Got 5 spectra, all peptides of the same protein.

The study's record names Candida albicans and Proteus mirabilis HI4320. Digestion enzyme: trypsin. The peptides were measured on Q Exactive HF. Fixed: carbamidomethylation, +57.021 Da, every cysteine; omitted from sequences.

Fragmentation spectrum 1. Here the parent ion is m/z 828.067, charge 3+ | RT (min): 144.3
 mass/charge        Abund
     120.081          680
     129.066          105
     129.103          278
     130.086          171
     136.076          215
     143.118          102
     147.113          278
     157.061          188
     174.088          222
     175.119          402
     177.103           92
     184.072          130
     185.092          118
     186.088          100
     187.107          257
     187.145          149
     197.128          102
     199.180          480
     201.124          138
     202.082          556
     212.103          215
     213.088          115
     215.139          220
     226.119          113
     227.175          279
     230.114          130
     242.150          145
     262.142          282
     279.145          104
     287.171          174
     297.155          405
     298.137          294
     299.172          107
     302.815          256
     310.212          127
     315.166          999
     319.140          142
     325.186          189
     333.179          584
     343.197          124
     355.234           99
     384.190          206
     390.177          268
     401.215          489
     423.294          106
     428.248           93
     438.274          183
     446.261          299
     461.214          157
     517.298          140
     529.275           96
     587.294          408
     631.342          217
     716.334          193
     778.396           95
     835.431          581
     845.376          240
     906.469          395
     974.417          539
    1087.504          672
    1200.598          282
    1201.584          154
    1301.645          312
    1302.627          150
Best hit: NSLINSGEFSGLDNQAGFNAIADK
Estimated probability: 0.99
Close rivals: -
Fragment ions:
mz,ion
120.081,immonium F
129.066,AG internal
129.103,y1-H2O
130.086,y1-NH3
147.113,y1
174.088,a2
184.072,b2-H2O
186.088,NA internal
199.180,LI-CO internal
201.124,SL internal
202.082,b2
227.175,LI internal
262.142,y2
287.171,a3
297.155,b3-H2O
298.137,b3-NH3
299.172,NAI internal
315.166,b3
319.140,GFN internal
333.179,y3
390.177,AGFN internal
428.248,b4
446.261,y4
517.298,y5
631.342,y6
835.431,y8
906.469,y9
1201.584,b12-H2O

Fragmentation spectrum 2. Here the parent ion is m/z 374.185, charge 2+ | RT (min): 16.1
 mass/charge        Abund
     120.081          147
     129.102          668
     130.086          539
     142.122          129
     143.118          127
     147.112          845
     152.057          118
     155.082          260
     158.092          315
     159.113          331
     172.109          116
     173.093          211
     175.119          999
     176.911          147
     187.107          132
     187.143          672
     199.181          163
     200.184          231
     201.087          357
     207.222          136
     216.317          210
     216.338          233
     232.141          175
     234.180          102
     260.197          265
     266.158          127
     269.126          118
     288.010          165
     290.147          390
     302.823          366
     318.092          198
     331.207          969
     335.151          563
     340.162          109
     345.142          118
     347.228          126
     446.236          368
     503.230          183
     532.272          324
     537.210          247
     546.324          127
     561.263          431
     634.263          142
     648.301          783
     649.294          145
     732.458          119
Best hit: VSDDVGR
Estimated probability: 0.99
Close rivals: -
Fragment ions:
mz,ion
158.092,y1-NH3
159.113,a2
175.119,y1
187.107,b2
232.141,y2
318.092,SDD internal
331.207,y3
446.236,y4
561.263,y5
648.301,y6

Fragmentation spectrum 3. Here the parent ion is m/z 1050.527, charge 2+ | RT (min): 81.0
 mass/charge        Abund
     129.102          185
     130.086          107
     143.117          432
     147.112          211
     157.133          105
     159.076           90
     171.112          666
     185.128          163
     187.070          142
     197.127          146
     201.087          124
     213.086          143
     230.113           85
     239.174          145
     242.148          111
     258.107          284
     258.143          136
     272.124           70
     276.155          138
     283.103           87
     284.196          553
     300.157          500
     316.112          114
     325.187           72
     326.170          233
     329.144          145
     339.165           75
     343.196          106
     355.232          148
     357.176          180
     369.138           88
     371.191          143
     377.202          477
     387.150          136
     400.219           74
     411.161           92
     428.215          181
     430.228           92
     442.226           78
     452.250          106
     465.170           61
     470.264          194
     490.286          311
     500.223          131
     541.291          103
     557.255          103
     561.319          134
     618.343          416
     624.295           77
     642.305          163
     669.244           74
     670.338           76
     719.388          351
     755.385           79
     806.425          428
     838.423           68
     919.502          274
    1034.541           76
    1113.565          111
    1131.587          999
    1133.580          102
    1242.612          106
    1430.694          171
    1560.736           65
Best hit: AVIADAEGNQPDLSTGALTEK
Estimated probability: 0.99
Close rivals: -
Fragment ions:
mz,ion
129.102,y1-H2O
130.086,y1-NH3
143.117,a2
147.112,y1
157.133,IA-CO internal
159.076,TG internal
171.112,b2
185.128,IA internal
187.070,AD internal
201.087,AE internal
213.086,PD internal
230.113,TGA internal
242.148,GAL internal
258.107,ADA internal
258.143,y2-H2O
276.155,y2
284.196,b3
316.112,DAE internal
326.170,PDL internal
343.196,TGAL internal
355.232,b4
371.191,IADA internal
377.202,y3
387.150,ADAE internal
452.250,b5-H2O
470.264,b5
490.286,y4
541.291,b6
561.319,y5
618.343,y6
670.338,b7
719.388,y7
806.425,y8
919.502,y9
1034.541,y10
1113.565,y11-H2O
1131.587,y11
1242.612,y12-NH3
1430.694,y14

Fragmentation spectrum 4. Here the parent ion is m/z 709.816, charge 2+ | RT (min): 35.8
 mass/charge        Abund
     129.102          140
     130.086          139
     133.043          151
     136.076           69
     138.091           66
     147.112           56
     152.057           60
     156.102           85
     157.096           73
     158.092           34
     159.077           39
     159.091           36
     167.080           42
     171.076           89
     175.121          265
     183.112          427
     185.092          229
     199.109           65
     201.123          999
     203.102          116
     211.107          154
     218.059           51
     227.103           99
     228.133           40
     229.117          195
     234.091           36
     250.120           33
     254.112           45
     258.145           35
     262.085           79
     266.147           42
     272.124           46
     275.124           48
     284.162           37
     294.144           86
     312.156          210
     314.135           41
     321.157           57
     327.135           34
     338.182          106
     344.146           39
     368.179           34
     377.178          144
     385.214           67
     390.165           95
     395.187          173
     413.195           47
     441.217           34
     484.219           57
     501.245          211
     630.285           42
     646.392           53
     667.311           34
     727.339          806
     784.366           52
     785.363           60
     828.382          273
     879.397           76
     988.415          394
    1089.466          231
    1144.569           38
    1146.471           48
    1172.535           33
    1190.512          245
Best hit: EVTTCTPEYYR
Estimated probability: 0.99
Close rivals: -
Fragment ions:
mz,ion
133.043,immonium C(cam)
136.076,immonium Y
158.092,y1-NH3
175.121,y1
185.092,TT-H2O internal
199.109,TP internal
201.123,a2
203.102,TT internal
211.107,b2-H2O
227.103,PE internal
229.117,b2
234.091,TC-CO internal
262.085,TC internal
312.156,b3-H2O
321.157,y2-NH3
327.135,YY internal
338.182,y2
390.165,PEY internal
484.219,y3-NH3
501.245,y3
630.285,y4
727.339,y5
828.382,y6
988.415,y7
1089.466,y8
1190.512,y9

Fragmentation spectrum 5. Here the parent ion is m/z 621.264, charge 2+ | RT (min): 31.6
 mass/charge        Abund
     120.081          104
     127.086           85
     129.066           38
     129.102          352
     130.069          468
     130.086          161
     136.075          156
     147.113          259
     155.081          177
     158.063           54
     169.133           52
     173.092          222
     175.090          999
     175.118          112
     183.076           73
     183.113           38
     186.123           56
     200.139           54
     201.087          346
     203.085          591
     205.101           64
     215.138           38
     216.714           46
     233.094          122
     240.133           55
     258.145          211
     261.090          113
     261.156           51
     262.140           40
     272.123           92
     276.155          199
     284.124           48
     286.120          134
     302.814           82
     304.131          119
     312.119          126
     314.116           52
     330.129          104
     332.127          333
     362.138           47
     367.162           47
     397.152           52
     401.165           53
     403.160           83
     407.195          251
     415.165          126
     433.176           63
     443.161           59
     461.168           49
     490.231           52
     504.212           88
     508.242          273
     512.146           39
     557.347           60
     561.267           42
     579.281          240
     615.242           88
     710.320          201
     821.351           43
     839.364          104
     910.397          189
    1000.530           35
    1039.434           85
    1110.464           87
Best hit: MAEAEMATMEK
Estimated probability: 0.99
Close rivals: -
Fragment ions:
mz,ion
129.102,y1-H2O
130.086,y1-NH3
147.113,y1
155.081,AT-H2O internal
173.092,AT internal
175.090,a2
183.076,AE-H2O internal
201.087,AE internal
203.085,b2
205.101,TM-CO internal
233.094,TM internal
258.145,y2-H2O
261.090,EM internal
272.123,AEA internal
276.155,y2
304.131,a3
312.119,EAE-H2O internal
314.116,b3-H2O
330.129,EAE internal
332.127,b3
362.138,TME internal
401.165,AEAE internal
403.160,b4
407.195,y3
433.176,EMAT internal
461.168,EAEM internal
490.231,y4-H2O
508.242,y4
561.267,y5-H2O
579.281,y5
710.320,y6
821.351,y7-H2O
839.364,y7
910.397,y8
1039.434,y9

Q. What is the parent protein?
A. Leucine--tRNA ligase (leuS, B4EV14, Proteus mirabilis).

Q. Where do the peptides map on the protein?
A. EVTTCTPEYYR (124-134), MAEAEMATMEK (290-300), AVIADAEGNQPDLSTGALTEK (358-378), NSLINSGEFSGLDNQAGFNAIADK (379-402), VSDDVGR (712-718).

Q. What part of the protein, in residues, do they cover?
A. Sequence coverage: 74/860 residues, 9%.